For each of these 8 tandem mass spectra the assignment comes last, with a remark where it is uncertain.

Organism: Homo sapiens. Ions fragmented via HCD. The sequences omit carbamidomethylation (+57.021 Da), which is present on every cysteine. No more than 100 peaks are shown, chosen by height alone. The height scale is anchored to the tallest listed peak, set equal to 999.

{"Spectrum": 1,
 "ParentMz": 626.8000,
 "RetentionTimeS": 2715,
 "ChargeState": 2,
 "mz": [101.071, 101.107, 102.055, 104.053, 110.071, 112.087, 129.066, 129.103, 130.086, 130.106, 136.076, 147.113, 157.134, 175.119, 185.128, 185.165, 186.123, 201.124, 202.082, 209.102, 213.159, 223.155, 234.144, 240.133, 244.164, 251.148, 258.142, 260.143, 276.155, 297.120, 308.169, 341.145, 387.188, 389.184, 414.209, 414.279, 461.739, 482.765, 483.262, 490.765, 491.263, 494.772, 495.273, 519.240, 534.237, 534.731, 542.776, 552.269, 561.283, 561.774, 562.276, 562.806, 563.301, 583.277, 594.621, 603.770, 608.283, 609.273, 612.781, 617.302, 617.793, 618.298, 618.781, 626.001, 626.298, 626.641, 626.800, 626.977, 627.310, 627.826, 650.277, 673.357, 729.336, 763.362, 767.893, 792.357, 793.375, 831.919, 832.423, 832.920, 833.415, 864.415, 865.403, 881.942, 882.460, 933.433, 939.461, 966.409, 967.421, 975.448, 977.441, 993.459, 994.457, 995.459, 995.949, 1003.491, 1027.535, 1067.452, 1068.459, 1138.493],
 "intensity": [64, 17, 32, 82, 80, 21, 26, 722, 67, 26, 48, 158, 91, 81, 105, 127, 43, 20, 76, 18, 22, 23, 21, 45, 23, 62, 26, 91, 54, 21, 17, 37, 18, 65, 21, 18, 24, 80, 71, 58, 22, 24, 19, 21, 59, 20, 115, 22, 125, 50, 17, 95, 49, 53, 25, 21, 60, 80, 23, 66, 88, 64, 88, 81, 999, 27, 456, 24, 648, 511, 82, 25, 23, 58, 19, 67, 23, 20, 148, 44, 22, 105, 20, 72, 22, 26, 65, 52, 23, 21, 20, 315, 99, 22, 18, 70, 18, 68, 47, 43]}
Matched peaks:
y1: 147.113
y2: 276.155
y4: 519.240
y5: 650.277
y6: 763.362
y7: 864.415
y8: 993.459
y9++: 561.283
b2: 260.143
b3: 389.184
b8: 977.441
y1-H2O: 129.103
y1-NH3: 130.086
y2-H2O: 258.142
y3-H2O: 387.188
y8-H2O: 975.448
y9-H2O++: 552.269
parent-H2O++: 617.793
parent++: 626.800
immonium K: 101.107
immonium E: 102.055
immonium M: 104.053
y1-H2O isotope: 130.106
parent-H2O++ isotope: 618.298
y8 isotope: 994.457
y8 2nd isotope: 995.459
Proposed peptides:
1. MKETIMNQ(deam)EK, probability 70%
2. MKETIMN(deam)QEK, probability 25%
Localization is not certain.

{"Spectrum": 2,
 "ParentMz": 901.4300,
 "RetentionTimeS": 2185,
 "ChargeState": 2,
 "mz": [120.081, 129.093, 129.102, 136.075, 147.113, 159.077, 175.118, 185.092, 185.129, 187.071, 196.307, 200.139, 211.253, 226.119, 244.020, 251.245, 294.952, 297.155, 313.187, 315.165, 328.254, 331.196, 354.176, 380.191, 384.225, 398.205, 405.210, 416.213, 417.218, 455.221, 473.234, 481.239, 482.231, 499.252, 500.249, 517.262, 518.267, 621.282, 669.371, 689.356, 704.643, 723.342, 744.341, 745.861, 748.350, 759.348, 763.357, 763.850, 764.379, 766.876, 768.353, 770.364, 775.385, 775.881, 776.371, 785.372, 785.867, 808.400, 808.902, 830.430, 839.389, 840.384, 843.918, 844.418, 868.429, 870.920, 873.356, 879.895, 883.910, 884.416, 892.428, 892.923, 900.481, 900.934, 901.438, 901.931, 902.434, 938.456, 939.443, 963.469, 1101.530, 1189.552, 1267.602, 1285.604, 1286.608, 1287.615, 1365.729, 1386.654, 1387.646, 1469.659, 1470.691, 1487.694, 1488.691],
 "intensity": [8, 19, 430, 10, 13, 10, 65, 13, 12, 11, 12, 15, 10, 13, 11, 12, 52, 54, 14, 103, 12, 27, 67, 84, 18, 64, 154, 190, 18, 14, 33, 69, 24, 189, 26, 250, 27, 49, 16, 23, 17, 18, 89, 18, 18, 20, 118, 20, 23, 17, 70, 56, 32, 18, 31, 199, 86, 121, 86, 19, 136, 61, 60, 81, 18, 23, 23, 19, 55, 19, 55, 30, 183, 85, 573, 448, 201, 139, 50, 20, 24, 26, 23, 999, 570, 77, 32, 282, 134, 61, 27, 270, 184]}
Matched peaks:
y1: 175.118
y3: 405.210
y5: 621.282
y6: 768.353
y7: 839.389
y8: 938.456
y9: 1101.530
y11: 1285.604
y12: 1386.654
y13: 1487.694
b9++: 517.262
y11-H2O: 1267.602
parent++: 900.934
int(PS): 185.092
immonium F: 120.081
immonium Y: 136.075
y7 isotope: 840.384
parent++ isotope: 901.438
parent++ 2nd isotope: 901.931
parent++ 3rd isotope: 902.434
y11 isotope: 1286.608
y11 2nd isotope: 1287.615
y12 isotope: 1387.646
y13 isotope: 1488.691
Proposed peptides:
1. (carb)-NRTTPSYVAFTDTER as its M+1 isotope, probability 90%
Theoretical neutral mass: 1799.8438 Da

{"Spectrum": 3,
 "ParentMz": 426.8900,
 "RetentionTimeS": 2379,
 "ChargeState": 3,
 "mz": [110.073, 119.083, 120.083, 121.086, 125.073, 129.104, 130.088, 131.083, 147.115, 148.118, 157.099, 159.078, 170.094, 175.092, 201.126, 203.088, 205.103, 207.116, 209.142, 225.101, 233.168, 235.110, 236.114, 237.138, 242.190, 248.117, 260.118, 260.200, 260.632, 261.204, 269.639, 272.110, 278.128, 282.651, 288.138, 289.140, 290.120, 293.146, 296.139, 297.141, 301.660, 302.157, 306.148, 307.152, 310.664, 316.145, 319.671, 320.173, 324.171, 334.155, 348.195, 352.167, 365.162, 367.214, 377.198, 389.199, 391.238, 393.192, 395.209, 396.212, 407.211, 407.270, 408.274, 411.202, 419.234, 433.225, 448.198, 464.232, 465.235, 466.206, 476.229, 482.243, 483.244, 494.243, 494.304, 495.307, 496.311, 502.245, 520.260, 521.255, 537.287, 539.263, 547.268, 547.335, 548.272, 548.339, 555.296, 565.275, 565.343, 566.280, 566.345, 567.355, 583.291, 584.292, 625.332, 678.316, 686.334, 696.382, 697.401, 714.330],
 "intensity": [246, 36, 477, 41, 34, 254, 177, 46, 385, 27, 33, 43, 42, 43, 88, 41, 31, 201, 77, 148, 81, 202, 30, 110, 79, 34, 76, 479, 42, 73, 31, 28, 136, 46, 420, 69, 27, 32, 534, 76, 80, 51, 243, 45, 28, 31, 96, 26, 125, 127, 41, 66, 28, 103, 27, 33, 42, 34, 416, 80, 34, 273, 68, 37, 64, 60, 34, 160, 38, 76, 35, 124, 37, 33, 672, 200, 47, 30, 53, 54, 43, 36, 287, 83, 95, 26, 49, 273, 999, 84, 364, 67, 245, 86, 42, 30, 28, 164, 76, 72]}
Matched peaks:
y1: 147.115
y2: 260.200
y3: 407.270
y4: 494.304
y5: 565.343
y6: 696.382
b2: 159.078
b3: 296.139
b4: 395.209
b5: 482.243
b6: 583.291
b7: 714.330
b8++: 393.192
y1-H2O: 129.104
y1-NH3: 130.088
y2-H2O: 242.190
y5-H2O: 547.335
b3-H2O: 278.128
b4-H2O: 377.198
b5-H2O: 464.232
b6-H2O: 565.275
a2: 131.083
a4: 367.214
a6: 555.296
a7: 686.334
int(MA-CO): 175.092
int(MA): 203.088
int(SF-CO): 207.116
int(HV-CO): 209.142
int(SH): 225.101
int(SF): 235.110
int(HV): 237.138
int(MAS-H2O): 272.110
int(ASF-H2O): 288.138
int(MAS): 290.120
int(ASF): 306.148
int(SHV): 324.171
int(SFL): 348.195
int(SHVS): 411.202
int(ASFL): 419.234
immonium H: 110.073
immonium F: 120.083
immonium F isotope: 121.086
y1 isotope: 148.118
int(SF) isotope: 236.114
y2 isotope: 261.204
int(ASF-H2O) isotope: 289.140
b3 isotope: 297.141
int(ASF) isotope: 307.152
b4 isotope: 396.212
y3 isotope: 408.274
b5-H2O isotope: 465.235
b5 isotope: 483.244
y4 isotope: 495.307
y4 2nd isotope: 496.311
y5-H2O isotope: 548.339
b6-H2O isotope: 566.280
y5 isotope: 566.345
b6 isotope: 584.292
Proposed peptides:
1. ASHVSTMASFLK, probability 99%
Theoretical neutral mass: 1277.6438 Da

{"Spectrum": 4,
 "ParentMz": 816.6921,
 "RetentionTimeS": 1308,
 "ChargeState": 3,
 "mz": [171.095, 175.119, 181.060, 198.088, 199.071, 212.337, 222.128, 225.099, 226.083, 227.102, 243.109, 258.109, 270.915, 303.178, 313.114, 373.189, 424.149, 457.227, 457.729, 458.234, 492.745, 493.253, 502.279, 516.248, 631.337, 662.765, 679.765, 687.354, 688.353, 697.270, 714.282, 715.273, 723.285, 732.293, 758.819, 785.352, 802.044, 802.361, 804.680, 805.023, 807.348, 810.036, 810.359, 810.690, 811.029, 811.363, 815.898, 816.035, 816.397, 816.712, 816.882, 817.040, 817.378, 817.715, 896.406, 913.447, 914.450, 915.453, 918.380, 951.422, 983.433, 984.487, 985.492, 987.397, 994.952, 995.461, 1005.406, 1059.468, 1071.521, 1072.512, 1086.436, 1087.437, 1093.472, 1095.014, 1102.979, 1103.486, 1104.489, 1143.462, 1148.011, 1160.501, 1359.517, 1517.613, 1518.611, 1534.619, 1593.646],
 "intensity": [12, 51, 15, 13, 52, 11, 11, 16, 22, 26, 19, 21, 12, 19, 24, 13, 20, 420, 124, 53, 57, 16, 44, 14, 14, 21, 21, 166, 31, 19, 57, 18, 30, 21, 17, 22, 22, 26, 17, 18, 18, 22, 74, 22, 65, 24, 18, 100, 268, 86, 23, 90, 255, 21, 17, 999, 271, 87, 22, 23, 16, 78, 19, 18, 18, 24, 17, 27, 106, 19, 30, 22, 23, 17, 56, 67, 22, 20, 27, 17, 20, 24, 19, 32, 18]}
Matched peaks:
y1: 175.119
y2: 303.178
y4: 502.279
y6: 687.354
y8: 913.447
y8++: 457.227
y9: 984.487
y9++: 492.745
y10: 1071.521
y18++: 951.422
y19++: 994.952
y20++: 1059.468
y21++: 1102.979
b2: 243.109
b7: 732.293
b11: 1160.501
b15: 1534.619
y8-NH3: 896.406
y15-H2O++: 785.352
b2-H2O: 225.099
b2-NH3: 226.083
b3-NH3: 313.114
b7-H2O: 714.282
b10-NH3: 1086.436
b11-NH3: 1143.462
b13-NH3: 1359.517
b13-H2O++: 679.765
b14-H2O++: 723.285
b15-NH3: 1517.613
b15-H2O++: 758.819
b16-H2O++: 807.348
parent-H2O+++: 810.359
int(PE): 227.102
y8++ isotope: 457.729
y8++ 2nd isotope: 458.234
y6 isotope: 688.353
parent-H2O+++ isotope: 810.690
y8 isotope: 914.450
y8 2nd isotope: 915.453
y9 isotope: 985.492
y19++ isotope: 995.461
b10-NH3 isotope: 1087.437
y21++ isotope: 1103.486
b15-NH3 isotope: 1518.611
Proposed peptides:
1. QNSESGEKNEGSESAPEGQAQQR as its M+1 isotope, probability 90%
Theoretical neutral mass: 2446.0593 Da

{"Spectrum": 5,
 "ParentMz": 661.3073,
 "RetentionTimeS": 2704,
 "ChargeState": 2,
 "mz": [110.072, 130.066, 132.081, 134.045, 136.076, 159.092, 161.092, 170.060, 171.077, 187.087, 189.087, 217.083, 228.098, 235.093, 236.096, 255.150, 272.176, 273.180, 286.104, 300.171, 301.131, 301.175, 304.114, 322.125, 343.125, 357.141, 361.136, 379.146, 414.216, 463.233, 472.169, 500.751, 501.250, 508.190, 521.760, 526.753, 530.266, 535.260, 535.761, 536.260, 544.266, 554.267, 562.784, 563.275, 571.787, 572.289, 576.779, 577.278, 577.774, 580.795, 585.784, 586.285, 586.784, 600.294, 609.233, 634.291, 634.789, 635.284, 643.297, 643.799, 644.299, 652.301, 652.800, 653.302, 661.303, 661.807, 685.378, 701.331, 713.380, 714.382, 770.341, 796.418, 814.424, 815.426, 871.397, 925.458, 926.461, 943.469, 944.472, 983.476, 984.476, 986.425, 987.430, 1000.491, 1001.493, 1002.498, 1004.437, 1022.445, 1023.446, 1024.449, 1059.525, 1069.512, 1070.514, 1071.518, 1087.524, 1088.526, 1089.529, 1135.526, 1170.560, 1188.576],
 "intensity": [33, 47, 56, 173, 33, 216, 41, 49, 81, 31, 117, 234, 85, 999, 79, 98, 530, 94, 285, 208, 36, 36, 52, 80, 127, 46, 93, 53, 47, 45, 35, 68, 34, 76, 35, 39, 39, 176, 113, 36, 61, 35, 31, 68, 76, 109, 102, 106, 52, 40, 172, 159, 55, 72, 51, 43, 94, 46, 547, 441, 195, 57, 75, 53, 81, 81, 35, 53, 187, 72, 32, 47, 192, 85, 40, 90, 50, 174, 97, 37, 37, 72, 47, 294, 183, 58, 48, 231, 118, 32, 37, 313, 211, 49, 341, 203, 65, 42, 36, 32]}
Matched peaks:
y1: 134.045
y2: 235.093
y3: 322.125
y4: 379.146
y5: 508.190
y6: 609.233
y9: 1022.445
y10: 1135.526
b2: 300.171
b3: 463.233
b4: 600.294
b5: 713.380
b6: 814.424
b7: 943.469
b8: 1000.491
b8++: 500.751
b9: 1087.524
b9++: 544.266
b10: 1188.576
y2-H2O: 217.083
y3-H2O: 304.114
y4-H2O: 361.136
y9-H2O: 1004.437
b6-H2O: 796.418
b7-H2O: 925.458
b9-H2O: 1069.512
b9-H2O++: 535.260
b10-H2O: 1170.560
b10-H2O++: 585.784
a2: 272.176
a9: 1059.525
parent-H2O++: 652.301
parent-NH3++: 652.800
int(ST-CO): 161.092
int(ST-H2O): 171.077
int(ST): 189.087
int(YH): 301.131
int(IYH): 414.216
immonium H: 110.072
immonium Y: 136.076
immonium W: 159.092
y2 isotope: 236.096
a2 isotope: 273.180
b2 isotope: 301.175
b8++ isotope: 501.250
b9-H2O++ isotope: 535.761
b9-H2O++ 2nd isotope: 536.260
b10-H2O++ isotope: 586.285
b10-H2O++ 2nd isotope: 586.784
parent-NH3++ isotope: 653.302
b5 isotope: 714.382
b6 isotope: 815.426
b7-H2O isotope: 926.461
b7 isotope: 944.472
b8 isotope: 1001.493
b8 2nd isotope: 1002.498
y9 isotope: 1023.446
y9 2nd isotope: 1024.449
b9-H2O isotope: 1070.514
b9-H2O 2nd isotope: 1071.518
b9 isotope: 1088.526
b9 2nd isotope: 1089.529
Proposed peptides:
1. WIYHLTEGSTD, probability 99%
Theoretical neutral mass: 1320.5986 Da

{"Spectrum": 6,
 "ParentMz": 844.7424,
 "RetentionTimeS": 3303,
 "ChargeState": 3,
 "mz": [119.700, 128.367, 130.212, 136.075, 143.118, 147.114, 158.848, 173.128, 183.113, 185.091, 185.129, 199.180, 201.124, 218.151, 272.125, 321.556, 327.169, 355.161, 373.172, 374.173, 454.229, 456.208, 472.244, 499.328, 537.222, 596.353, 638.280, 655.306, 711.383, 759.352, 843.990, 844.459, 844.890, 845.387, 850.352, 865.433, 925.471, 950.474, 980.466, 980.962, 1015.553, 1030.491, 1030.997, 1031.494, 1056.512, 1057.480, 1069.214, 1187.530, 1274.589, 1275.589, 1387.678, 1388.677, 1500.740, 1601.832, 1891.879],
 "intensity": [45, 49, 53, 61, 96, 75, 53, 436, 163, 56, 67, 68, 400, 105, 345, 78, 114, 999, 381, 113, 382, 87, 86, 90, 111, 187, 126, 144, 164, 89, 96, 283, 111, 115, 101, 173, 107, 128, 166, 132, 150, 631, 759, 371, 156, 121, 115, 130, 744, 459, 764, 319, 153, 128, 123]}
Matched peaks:
y1: 147.114
y2: 218.151
y5: 596.353
y6: 711.383
y8: 925.471
y9: 1056.512
y11: 1274.589
y12: 1387.678
y13: 1500.740
y14: 1601.832
y16++: 865.433
y19++: 1030.491
b3: 272.125
b4: 373.172
b5: 472.244
y2-NH3: 201.124
b4-H2O: 355.161
b5-H2O: 454.229
int(IA): 185.129
b4 isotope: 374.173
y19++ isotope: 1030.997
y19++ 2nd isotope: 1031.494
y11 isotope: 1275.589
y12 isotope: 1388.677
Proposed peptides:
1. GDVTVTNDGATILSMMDVDHQIAK as its M+1 isotope, probability 90%
Theoretical neutral mass: 2530.2043 Da

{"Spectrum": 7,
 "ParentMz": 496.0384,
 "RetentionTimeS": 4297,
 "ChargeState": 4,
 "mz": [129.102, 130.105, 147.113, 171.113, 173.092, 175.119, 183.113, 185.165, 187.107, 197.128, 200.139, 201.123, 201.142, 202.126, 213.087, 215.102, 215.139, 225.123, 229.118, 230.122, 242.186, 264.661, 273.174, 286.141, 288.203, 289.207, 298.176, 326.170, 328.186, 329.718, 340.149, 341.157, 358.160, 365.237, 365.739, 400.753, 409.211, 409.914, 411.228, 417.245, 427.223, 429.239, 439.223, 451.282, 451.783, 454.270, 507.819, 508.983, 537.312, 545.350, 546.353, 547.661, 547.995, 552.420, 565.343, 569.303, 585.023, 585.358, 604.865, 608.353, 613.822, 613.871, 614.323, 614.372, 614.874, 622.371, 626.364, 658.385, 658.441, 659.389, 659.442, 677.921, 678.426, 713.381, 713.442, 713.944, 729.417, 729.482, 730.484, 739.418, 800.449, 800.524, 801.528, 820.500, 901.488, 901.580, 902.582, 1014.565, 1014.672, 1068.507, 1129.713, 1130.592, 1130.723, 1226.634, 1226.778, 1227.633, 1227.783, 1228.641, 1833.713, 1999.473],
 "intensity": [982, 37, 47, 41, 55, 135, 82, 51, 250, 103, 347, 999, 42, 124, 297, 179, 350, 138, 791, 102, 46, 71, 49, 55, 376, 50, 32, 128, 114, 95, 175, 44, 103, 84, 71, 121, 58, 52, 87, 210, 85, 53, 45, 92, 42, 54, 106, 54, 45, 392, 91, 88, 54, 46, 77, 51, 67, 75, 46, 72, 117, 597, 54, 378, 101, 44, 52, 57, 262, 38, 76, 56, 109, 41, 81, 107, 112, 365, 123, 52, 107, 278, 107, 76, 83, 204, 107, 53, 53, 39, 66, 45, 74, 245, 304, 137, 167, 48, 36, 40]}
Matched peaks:
y1: 175.119
y2: 288.203
y3: 417.245
y4: 545.350
y4++: 273.174
y5: 658.441
y5++: 329.718
y6++: 365.237
y7++: 400.753
y8++: 451.282
y9++: 507.819
y10++: 565.343
y11++: 613.871
y12++: 677.921
y13++: 713.442
y14+++: 508.983
y16+++: 585.023
b2: 229.118
y4-NH3++: 264.661
y11-H2O++: 604.865
b4-H2O: 439.223
a2: 201.123
int(DVA): 286.141
int(PDL): 326.170
int(LDV): 328.186
int(ELD-H2O): 340.149
int(ELD): 358.160
int(PDLT): 427.223
int(KPDL): 454.270
a2 isotope: 202.126
b2 isotope: 230.122
y2 isotope: 289.207
y6++ isotope: 365.739
y8++ isotope: 451.783
y4 isotope: 546.353
y16+++ isotope: 585.358
y11++ isotope: 614.372
y11++ 2nd isotope: 614.874
y5 isotope: 659.442
y13++ isotope: 713.944
Proposed peptides:
1. VELDVAKPDLTAALKEIR, probability 99%
Theoretical neutral mass: 1980.1255 Da

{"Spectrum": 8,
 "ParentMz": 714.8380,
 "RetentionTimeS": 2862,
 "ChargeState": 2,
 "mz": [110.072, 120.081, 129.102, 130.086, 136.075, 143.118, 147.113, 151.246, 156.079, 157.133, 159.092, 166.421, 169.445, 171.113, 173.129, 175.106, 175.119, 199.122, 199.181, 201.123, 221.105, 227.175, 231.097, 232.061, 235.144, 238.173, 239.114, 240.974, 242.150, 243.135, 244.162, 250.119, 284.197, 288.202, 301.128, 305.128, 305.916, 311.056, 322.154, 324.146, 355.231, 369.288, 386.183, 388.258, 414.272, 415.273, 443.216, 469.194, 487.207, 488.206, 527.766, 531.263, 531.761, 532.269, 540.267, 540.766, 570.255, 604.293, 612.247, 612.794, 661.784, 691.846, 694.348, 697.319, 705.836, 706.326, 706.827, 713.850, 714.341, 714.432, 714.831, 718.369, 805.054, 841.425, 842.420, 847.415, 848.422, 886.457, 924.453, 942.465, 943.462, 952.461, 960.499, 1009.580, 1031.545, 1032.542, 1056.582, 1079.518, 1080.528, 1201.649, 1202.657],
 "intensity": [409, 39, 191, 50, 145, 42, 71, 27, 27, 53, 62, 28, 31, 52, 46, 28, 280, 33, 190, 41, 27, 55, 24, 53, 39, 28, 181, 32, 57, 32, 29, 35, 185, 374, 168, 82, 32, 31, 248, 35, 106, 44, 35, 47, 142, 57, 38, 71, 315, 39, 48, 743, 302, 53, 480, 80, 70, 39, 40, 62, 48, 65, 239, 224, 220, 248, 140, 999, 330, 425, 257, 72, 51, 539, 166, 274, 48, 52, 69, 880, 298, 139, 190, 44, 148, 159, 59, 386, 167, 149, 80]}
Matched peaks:
y1: 175.119
y2: 288.202
y5: 694.348
y6: 841.425
y7: 942.465
y8: 1079.518
y8++: 540.267
b3: 487.207
y7-H2O: 924.453
y8-H2O++: 531.263
y9-H2O++: 612.794
b3-H2O: 469.194
a2: 322.154
parent-H2O++: 705.836
parent-NH3++: 706.326
int(HT-H2O): 221.105
int(HT): 239.114
int(EL): 243.135
int(YH): 301.128
int(HTF): 386.183
immonium H: 110.072
immonium F: 120.081
immonium Y: 136.075
immonium W: 159.092
b3 isotope: 488.206
y8-H2O++ isotope: 531.761
y8++ isotope: 540.766
parent-NH3++ isotope: 706.827
y7 isotope: 943.462
y8 isotope: 1080.528
Proposed peptides:
1. WYHTFYNELR, probability 99%
Theoretical neutral mass: 1427.6622 Da